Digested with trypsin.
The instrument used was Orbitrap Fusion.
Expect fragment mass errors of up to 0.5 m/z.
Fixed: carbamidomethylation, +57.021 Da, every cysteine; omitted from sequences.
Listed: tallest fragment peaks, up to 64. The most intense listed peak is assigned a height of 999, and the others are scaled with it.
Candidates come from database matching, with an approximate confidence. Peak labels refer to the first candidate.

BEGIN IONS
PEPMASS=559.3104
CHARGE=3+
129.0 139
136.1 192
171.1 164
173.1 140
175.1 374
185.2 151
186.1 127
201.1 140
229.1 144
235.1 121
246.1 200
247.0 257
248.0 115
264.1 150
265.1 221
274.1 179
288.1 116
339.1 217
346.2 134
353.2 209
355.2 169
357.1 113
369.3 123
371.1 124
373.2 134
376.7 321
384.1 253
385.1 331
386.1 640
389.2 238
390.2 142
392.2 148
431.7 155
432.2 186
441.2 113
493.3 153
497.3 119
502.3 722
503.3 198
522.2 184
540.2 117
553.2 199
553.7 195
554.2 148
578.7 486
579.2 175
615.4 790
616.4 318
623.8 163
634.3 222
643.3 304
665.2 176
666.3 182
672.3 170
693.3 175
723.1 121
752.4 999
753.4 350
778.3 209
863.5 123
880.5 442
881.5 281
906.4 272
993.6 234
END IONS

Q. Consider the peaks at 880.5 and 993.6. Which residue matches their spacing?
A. The spacing of 113.1 matches leucine or isoleucine (L/I), whose residue mass is 113.1.

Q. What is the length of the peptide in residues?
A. 13 residues in total.

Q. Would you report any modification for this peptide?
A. No reportable modification.

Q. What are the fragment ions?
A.
* 752.4 = y6
* 615.4 = y5
* 502.3 = y4
* 386.1 = y9^3+
* 578.7 = y9^2+ or b9-H2O^2+
* 880.5 = y7
* 175.1 = y1
* 753.4 = y6 M+1
* 376.7 = y6^2+
* 616.4 = y5 M+1
* 643.3 = y10^2+
* 881.5 = y7 M+1
* 906.4 = b7-H2O
* 389.2 = y3
* 993.6 = y8
* 778.3 = b6-H2O
* 503.3 = y4 M+1
* 136.1 = immonium Y
* 522.2 = b8-H2O^2+
* 666.3 = b5-NH3
* 274.1 = b2-H2O
* 665.2 = b5-H2O
* 693.3 = y11^2+
* 264.1 = a2
* 373.2 = b3-H2O
* 863.5 = y7-NH3
* 497.3 = y8^2+
* 288.1 = y2
* 441.2 = y7^2+

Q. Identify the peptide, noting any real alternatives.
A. QYVEYLQHLLTLR 99%